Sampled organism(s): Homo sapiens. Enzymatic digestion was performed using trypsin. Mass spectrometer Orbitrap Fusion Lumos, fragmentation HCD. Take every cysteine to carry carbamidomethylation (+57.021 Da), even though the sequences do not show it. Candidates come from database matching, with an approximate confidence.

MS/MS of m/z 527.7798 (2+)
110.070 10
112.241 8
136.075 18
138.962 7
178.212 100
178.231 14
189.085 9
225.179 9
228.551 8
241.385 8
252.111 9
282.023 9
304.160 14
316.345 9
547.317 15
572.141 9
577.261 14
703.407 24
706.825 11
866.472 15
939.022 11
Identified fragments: 547.317 -> y4+; 703.407 -> y6+ +GV; 866.472 -> y7+ +Y; 189.085 -> b2+ +ST; 136.075 -> Imm-Y
Candidate peptides:
1. STYGVTK(+114.04)GK - moderate
2. STYGVTKGK(+114.04) - very low
These differ only in where the modification sits.
Source protein: Heterogeneous nuclear ribonucleoprotein U-like protein 2 (HNRNPUL2, Q1KMD3); Residues: 283-291; Measured neutral mass: 1053.545 Da